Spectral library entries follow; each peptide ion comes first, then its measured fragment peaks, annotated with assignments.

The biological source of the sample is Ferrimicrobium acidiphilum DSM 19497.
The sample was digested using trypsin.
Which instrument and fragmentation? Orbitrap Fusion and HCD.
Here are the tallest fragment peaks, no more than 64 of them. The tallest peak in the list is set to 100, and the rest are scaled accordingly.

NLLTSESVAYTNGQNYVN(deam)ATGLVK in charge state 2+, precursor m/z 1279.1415
MZ 1899.947 INT 29 "y18"
MZ 1861.942 INT 6
MZ 1859.924 INT 6
MZ 1854.880 INT 8 "b17"
MZ 1837.855 INT 6 "b17-NH3"
MZ 1812.900 INT 15 "y17"
MZ 1715.830 INT 8
MZ 1713.849 INT 100 "y16"
MZ 1696.817 INT 12 "y16-NH3"
MZ 1695.817 INT 7 "y16-H2O"
MZ 1642.808 INT 75 "y15"
MZ 1625.784 INT 12 "y15-NH3"
MZ 1624.775 INT 6 "y15-H2O"
MZ 1479.749 INT 90 "y14"
MZ 1462.740 INT 8 "y14-NH3"
MZ 1461.712 INT 7
MZ 1413.699 INT 10
MZ 1393.769 INT 5
MZ 1378.700 INT 44 "y13"
MZ 1361.662 INT 5 "y13-NH3"
MZ 1350.648 INT 7 "b13"
MZ 1270.636 INT 20 "precursor-NH3 2+"
MZ 1270.147 INT 9 "precursor-H2O 2+"
MZ 1264.655 INT 36 "y12"
MZ 1262.118 INT 7
MZ 1261.633 INT 5
MZ 1207.628 INT 10 "y11"
MZ 1179.589 INT 9 "b11"
MZ 1161.581 INT 5 "b11-H2O"
MZ 1079.570 INT 30 "y10"
MZ 1078.549 INT 10 "b10"
MZ 1060.526 INT 12 "b10-H2O"
MZ 1043.514 INT 5
MZ 965.527 INT 15 "y9"
MZ 915.479 INT 24 "b9"
MZ 898.458 INT 14 "b9-NH3"
MZ 897.467 INT 10 "b9-H2O"
MZ 880.445 INT 10
MZ 844.447 INT 12 "b8"
MZ 826.432 INT 24 "b8-H2O"
MZ 809.412 INT 9
MZ 808.423 INT 15
MZ 802.470 INT 23 "y8"
MZ 745.378 INT 9 "b7"
MZ 727.363 INT 16 "b7-H2O"
MZ 707.362 INT 4
MZ 703.401 INT 67 "y7"
MZ 702.416 INT 4
MZ 658.339 INT 8 "b6"
MZ 647.217 INT 5
MZ 641.321 INT 6 "b6-NH3"
MZ 640.337 INT 13 "b6-H2O"
MZ 588.373 INT 24 "y6"
MZ 557.295 INT 5
MZ 517.335 INT 22 "y5"
MZ 511.288 INT 12 "b5-H2O"
MZ 509.308 INT 8
MZ 442.268 INT 12 "b4"
MZ 416.288 INT 9 "y4"
MZ 341.219 INT 17 "b3"
MZ 246.182 INT 5 "y2"
MZ 228.134 INT 12 "b2"
MZ 200.139 INT 6 "a2"
MZ 173.405 INT 10
Probability: 99%